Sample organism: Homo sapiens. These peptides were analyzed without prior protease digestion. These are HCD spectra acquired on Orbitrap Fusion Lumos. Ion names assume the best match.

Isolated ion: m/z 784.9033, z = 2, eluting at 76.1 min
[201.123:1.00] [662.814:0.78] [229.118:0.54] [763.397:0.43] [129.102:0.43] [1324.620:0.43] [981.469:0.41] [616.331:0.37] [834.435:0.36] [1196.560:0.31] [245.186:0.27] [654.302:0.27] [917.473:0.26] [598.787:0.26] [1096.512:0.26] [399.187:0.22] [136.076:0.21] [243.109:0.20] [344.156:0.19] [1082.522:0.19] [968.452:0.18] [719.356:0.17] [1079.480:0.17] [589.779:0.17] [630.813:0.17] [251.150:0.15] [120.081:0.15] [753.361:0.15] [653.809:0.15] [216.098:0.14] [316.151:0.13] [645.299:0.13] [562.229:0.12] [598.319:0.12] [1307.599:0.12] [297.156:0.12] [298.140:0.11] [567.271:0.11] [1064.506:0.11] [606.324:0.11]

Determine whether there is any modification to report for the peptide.
Yes, it bears oxidation on M9.

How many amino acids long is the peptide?
Peptide length = 14 residues.

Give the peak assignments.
{"immonium F": 120.081, "a2+": 201.123, "TN internal": 216.098, "b2+": 229.118, "NQ internal": 243.109, "y2+": 245.186, "b3-H2O+": 298.140, "b3+": 316.151, "TNQ internal": 344.156, "b4-H2O+": 399.187, "b11-H2O++": 589.779, "b6-H2O+": 598.319, "b11++": 598.787, "b6+": 616.331, "b12-H2O++": 653.809, "b12-NH3++": 654.302, "b12++": 662.814, "b13++": 719.356, "b7+": 763.397, "b8+": 834.435, "b9-CH4SO+": 917.473, "b9+": 981.469, "b10-H2O+": 1064.506, "b10+": 1082.522, "b11+": 1196.560, "b12-NH3+": 1307.599, "b12+": 1324.620}

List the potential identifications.
1. DLSTKAFAM(ox)TNQIL	confident

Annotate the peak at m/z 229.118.
The ion b2+ accounts for m/z 229.118: the first 2 residues (DL), charge 1+.

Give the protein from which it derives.
Carbamoyl-phosphate synthase [ammonia], mitochondrial (CPS1, P31327), residues 608 to 621.

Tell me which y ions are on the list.
y2.

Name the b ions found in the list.
b2, b3, b6, b7, b8, b9, b10, b11, b12 and b13.